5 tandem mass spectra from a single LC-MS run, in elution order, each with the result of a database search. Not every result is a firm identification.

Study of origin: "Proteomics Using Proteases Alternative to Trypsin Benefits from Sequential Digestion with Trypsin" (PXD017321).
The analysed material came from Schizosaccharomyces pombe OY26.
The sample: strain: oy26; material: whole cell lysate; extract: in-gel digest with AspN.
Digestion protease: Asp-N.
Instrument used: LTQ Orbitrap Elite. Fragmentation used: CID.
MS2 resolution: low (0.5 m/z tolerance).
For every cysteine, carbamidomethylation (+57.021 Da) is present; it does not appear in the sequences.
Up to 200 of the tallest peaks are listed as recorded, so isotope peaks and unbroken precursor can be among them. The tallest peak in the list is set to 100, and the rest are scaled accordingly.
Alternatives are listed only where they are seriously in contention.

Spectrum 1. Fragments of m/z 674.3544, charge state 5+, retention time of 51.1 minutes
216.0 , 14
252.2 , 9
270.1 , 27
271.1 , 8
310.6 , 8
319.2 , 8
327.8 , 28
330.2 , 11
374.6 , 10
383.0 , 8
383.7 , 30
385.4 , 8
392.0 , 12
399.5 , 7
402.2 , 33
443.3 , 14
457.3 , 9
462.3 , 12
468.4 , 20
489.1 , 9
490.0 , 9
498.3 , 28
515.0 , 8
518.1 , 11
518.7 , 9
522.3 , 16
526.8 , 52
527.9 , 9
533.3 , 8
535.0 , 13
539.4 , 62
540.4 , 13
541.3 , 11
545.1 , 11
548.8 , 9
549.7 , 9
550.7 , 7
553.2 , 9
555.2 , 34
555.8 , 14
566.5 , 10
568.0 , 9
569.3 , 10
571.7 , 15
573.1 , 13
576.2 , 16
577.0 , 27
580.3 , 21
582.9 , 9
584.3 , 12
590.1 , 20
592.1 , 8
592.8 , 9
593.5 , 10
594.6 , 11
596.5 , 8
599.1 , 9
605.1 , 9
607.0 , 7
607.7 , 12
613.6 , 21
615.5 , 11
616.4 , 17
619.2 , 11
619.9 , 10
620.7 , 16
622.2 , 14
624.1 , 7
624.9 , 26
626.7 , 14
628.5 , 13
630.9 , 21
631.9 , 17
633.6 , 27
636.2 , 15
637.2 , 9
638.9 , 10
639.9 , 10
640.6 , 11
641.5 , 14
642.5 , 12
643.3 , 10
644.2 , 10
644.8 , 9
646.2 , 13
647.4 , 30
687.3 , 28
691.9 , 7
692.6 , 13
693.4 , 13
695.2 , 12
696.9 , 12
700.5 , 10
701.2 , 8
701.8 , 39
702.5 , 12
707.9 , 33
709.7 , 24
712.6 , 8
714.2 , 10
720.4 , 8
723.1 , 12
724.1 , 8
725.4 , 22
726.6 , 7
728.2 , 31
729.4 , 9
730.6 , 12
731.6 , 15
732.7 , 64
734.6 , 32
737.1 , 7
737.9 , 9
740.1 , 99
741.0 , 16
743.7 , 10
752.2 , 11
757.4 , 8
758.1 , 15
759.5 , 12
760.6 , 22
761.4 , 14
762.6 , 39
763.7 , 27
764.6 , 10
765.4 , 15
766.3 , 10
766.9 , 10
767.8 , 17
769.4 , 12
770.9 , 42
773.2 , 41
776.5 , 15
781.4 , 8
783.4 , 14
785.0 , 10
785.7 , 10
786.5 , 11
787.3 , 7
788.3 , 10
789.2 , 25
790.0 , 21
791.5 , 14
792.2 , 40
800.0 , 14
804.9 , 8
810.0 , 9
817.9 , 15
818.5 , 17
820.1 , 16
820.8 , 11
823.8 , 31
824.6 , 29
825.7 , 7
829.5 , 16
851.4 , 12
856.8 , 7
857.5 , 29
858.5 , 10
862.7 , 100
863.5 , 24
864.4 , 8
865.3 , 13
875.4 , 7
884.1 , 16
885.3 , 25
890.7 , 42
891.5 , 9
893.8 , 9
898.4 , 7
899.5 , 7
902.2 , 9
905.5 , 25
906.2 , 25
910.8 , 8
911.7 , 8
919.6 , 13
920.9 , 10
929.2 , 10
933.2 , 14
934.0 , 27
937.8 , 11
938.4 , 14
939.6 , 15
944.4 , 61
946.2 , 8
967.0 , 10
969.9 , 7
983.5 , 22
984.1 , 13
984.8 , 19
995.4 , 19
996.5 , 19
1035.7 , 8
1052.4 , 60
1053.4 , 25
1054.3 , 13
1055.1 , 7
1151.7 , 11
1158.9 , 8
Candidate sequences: {"TNNLKKTVYLIRHGQAQHNVGPDEDHNIR": 0.99}
Formula: C144H231N49O45 | Source protein: Probable phosphatase SPAC5H10.03 (SPAC5H10.03, Q09676) | Residues: 2-30 | Organism: Schizosaccharomyces pombe
Fragment matches: 402.2 = y3 +NIR, 539.4 = y4 +H, 783.4 = y6 +ED, 898.4 = y7 +D, 995.4 = y8 +P, 1052.4 = y9 +G, 526.8 = y9^2, 823.8 = y21^3, 890.7 = y23^3 +TV, 216.0 = b2 +TN, 330.2 = b3 +N, 443.3 = b4 +L, 884.1 = b15^2, 740.1 = b19^3, 1158.9 = b20^2 +V, 773.2 = b20^3, 862.7 = b23^3 +GPD, 701.8 = b18^3 or y12^2, 540.4 = y4 iso1, 1053.4 = y9 iso1

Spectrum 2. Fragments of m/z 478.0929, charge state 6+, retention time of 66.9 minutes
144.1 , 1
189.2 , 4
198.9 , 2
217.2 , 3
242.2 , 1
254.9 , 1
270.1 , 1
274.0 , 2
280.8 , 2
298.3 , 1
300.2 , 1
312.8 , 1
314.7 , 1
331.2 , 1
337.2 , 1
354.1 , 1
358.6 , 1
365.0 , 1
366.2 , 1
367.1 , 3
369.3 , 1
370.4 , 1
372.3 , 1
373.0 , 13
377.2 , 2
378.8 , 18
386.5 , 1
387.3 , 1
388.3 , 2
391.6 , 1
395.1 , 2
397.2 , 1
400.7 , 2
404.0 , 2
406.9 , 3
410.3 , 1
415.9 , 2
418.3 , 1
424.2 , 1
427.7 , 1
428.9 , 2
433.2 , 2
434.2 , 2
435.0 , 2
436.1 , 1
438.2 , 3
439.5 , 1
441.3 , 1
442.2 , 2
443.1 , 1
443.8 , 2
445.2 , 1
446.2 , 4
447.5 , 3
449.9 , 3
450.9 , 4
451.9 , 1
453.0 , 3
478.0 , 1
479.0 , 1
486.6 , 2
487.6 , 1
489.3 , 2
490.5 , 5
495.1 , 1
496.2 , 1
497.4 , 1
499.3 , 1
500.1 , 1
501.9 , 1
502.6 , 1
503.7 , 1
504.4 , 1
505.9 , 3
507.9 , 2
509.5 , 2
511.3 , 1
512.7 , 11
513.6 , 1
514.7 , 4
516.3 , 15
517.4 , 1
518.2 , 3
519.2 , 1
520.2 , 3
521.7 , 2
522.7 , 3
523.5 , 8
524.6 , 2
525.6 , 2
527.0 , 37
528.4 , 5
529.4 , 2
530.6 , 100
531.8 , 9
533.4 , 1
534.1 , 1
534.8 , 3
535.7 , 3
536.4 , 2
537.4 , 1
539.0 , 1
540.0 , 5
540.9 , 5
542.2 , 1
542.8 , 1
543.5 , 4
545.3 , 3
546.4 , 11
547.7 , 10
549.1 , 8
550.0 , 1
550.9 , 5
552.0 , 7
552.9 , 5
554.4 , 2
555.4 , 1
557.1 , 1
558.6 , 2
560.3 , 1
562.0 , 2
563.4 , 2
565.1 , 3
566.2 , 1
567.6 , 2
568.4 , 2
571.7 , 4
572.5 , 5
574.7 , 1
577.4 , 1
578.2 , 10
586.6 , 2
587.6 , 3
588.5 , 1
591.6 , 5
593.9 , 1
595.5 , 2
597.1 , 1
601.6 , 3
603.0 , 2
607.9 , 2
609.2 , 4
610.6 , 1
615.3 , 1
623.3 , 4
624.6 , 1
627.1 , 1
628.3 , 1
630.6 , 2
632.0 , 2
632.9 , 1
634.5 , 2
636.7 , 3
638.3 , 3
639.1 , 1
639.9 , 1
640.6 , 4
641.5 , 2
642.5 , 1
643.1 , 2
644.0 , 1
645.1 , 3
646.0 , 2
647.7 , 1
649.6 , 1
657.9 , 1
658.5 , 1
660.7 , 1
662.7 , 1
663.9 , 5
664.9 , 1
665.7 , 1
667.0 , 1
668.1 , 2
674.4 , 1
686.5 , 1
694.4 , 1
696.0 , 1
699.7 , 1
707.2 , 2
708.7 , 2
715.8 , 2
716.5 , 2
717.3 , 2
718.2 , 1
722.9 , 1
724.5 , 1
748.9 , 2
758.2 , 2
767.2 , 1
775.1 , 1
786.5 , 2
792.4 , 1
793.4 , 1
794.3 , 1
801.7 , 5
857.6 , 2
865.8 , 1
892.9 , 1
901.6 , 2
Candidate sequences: {"DTASKFGHGRFQTPAEAKQFLGTLKK": 0.99}
Formula: C129H203N37O37
Fragment matches: 388.3 = y3 +LKK, 546.4 = y5 +GT, 217.2 = b2 +DT

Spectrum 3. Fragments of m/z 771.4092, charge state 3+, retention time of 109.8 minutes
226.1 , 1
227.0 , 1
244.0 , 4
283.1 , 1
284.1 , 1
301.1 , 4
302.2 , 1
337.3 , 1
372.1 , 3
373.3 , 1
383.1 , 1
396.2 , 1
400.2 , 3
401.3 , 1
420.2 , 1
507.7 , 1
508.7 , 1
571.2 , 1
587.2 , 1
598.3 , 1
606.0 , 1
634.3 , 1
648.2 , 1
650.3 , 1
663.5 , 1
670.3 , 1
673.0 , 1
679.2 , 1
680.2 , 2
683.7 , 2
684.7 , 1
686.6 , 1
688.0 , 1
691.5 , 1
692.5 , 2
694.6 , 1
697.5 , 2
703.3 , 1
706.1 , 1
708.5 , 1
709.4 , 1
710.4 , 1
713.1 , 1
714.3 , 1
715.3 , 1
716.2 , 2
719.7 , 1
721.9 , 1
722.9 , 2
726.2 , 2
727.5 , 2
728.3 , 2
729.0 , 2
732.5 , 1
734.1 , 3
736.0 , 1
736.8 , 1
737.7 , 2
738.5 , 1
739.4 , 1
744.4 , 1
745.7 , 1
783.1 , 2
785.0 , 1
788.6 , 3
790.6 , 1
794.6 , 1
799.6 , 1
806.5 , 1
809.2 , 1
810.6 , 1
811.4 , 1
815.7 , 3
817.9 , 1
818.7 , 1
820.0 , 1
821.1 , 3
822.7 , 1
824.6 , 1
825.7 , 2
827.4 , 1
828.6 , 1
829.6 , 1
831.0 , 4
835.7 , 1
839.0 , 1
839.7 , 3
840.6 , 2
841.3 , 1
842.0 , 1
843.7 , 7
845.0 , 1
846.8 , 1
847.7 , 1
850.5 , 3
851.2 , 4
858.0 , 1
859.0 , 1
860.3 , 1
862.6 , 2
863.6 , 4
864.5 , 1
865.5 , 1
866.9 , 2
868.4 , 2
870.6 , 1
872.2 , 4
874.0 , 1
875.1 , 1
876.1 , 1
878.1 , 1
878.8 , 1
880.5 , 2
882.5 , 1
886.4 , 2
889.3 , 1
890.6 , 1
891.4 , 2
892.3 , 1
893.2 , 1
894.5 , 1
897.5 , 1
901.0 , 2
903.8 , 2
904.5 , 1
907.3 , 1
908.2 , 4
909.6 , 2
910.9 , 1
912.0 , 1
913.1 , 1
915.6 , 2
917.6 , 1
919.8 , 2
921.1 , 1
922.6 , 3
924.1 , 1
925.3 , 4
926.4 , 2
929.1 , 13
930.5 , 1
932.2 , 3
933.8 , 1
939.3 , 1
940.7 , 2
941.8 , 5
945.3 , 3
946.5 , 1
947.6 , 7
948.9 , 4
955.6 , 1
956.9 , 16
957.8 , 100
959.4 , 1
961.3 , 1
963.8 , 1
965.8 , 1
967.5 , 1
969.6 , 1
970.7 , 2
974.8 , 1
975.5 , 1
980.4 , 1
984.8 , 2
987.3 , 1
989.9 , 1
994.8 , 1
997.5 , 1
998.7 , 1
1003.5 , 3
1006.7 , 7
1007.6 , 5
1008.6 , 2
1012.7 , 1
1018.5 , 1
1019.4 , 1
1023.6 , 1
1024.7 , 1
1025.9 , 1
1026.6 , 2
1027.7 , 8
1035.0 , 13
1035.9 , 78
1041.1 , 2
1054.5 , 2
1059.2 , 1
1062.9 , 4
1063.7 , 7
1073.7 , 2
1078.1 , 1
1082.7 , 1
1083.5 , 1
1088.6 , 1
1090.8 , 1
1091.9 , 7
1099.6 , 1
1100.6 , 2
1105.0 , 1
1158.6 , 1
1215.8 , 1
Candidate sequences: {"DQGVGGVLISVAKGHLM(ox)TLCAGL": 0.98}
Formula: C99H170N28O31S2 | Source protein: NAD-dependent malic enzyme (mae2, P40375) | Residues: 165-187 | Organism: Schizosaccharomyces pombe
Fragment matches: 850.5 = y16^2, 956.9 = y19^2 +GGV, 1006.7 = y20^2 +V, 1035.0 = y21^2 +G, 244.0 = b2 +DQ, 301.1 = b3 +G, 400.2 = b4 +V, 401.3 = b4 iso1

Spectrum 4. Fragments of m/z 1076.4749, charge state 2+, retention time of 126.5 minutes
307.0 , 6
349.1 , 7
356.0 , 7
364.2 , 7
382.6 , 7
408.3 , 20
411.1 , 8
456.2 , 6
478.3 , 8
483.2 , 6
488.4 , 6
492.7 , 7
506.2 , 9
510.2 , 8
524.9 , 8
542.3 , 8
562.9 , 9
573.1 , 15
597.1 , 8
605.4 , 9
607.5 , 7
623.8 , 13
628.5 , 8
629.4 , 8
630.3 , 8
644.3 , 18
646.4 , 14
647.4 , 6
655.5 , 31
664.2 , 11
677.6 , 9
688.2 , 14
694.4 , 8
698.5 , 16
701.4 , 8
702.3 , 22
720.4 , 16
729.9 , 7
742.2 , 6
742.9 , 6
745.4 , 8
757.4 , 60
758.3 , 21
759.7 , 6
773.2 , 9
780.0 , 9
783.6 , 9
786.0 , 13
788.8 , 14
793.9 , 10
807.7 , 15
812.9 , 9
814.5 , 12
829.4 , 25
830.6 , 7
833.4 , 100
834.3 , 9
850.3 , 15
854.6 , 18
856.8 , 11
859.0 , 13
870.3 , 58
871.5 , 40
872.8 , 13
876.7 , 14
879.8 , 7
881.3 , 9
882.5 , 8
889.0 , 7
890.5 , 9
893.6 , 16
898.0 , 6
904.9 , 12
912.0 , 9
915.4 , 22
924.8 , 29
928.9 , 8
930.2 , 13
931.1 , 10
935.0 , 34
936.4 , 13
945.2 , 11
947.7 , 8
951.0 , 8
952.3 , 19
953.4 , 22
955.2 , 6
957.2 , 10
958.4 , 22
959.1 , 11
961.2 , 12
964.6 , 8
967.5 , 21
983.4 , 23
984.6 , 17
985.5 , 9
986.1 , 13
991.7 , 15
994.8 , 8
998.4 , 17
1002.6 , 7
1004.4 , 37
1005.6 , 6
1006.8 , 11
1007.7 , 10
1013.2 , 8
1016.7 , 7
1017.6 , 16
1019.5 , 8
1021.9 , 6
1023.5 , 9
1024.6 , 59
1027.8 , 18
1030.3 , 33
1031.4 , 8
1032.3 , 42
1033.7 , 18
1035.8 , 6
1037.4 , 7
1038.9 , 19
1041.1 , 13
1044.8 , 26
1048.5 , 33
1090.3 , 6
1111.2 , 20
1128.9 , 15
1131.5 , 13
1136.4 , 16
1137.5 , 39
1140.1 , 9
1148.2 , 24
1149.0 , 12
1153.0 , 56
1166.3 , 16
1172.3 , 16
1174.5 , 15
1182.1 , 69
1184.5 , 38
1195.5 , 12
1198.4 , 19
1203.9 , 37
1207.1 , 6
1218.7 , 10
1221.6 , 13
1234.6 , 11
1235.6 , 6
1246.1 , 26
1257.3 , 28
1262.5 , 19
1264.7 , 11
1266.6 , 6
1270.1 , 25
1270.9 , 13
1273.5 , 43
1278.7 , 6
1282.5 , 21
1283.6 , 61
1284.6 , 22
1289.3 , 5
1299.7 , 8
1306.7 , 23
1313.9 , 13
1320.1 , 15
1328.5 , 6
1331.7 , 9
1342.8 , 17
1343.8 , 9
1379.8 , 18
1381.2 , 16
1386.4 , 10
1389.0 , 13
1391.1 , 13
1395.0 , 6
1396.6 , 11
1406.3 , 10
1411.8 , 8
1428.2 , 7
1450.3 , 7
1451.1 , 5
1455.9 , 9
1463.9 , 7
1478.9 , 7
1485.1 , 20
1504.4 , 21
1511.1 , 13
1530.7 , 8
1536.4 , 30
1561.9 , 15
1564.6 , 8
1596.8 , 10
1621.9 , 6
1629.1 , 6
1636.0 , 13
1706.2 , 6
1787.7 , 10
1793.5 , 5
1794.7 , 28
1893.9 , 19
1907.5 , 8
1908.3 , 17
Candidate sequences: {"(ac)-ASAQEDLIDYEEEEELVQ": 0.60}
Fragment matches: 488.4 = y4, 1004.4 = y8, 1282.5 = y10 +DY, 644.3 = b6, 757.4 = b7 +L, 870.3 = b8 +I, 1793.5 = b15, 1131.5 = b10-17, 758.3 = b7 iso1

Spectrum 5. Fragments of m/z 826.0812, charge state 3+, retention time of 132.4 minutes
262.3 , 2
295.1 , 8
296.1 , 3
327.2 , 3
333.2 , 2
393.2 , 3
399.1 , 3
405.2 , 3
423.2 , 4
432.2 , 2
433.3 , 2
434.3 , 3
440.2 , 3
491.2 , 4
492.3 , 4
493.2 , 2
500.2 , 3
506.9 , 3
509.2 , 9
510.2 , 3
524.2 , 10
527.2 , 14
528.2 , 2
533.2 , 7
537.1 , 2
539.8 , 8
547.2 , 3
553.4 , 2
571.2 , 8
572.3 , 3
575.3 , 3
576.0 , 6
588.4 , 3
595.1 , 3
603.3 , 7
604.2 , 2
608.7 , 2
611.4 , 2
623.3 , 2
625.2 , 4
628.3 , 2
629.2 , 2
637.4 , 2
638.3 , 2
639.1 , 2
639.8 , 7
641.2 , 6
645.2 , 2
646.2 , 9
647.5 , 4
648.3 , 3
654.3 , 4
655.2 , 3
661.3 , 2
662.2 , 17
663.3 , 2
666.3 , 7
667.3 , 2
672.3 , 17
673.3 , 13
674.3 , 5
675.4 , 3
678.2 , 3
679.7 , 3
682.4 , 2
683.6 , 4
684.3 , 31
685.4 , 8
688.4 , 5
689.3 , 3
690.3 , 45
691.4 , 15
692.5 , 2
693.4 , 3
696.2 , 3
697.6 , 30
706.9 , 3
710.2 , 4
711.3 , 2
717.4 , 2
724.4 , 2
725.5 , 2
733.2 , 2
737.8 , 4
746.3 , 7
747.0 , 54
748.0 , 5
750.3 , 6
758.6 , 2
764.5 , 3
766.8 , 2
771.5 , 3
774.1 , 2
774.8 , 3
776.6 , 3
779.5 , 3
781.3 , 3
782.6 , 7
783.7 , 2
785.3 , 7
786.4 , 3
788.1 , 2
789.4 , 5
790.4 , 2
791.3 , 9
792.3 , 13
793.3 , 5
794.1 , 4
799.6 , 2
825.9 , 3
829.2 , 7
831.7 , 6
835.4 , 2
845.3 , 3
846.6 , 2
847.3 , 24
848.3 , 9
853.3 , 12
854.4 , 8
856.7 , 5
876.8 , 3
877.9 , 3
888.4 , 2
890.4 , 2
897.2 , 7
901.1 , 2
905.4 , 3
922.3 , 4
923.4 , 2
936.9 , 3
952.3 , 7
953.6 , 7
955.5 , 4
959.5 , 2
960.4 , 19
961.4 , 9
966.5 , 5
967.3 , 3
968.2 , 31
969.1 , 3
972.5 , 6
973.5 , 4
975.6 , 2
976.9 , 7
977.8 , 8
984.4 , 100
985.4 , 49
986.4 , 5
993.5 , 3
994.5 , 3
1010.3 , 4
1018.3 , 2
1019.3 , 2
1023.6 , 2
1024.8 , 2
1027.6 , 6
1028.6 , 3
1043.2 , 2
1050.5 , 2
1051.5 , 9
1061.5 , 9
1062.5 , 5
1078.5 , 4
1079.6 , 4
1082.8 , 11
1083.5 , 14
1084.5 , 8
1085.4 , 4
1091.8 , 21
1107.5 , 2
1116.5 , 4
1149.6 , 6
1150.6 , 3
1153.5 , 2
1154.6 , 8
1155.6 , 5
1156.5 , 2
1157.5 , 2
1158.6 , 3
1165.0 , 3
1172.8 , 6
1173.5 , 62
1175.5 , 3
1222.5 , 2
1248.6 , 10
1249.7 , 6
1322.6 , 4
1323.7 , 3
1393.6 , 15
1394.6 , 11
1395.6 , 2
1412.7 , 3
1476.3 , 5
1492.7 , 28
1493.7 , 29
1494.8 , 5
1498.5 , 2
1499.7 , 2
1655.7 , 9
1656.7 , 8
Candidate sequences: {"DEPSAALYLTNFAVYPTVTQYL": 0.99}
Formula: C116H170N24O36 | Source protein: Uncharacterized protein C553.10 (SPCC553.10, O74947) | Residues: 44-65 | Organism: Schizosaccharomyces pombe
Fragment matches: 295.1 = y2 +YL, 423.2 = y3 +Q, 524.2 = y4 +T, 623.3 = y5 +V, 724.4 = y6 +T, 984.4 = y8 +YP, 1083.5 = y9 +V, 1154.6 = y10 +A, 500.2 = b5, 571.2 = b6 +A, 684.3 = b7 +L, 847.3 = b8 +Y, 960.4 = b9 +L, 1061.5 = b10 +T, 1175.5 = b11 +N, 1322.6 = b12 +F, 662.2 = b12^2, 1393.6 = b13 +A, 697.6 = b13^2, 1492.7 = b14 +V, 747.0 = b14^2, 1655.7 = b15 +Y, 1091.8 = b20^2, 1173.5 = b21^2 +Y, 966.5 = y8-18, 666.3 = b7-18, 968.2 = b18-18^2, 572.3 = b6 iso1, 667.3 = b7-18 iso1, 685.4 = b7 iso1, 848.3 = b8 iso1, 961.4 = b9 iso1, 967.3 = y8-18 iso1, 985.4 = y8 iso1, 1062.5 = b10 iso1, 1084.5 = y9 iso1, 1155.6 = y10 iso1, 1323.7 = b12 iso1, 1394.6 = b13 iso1, 1493.7 = b14 iso1, 1656.7 = b15 iso1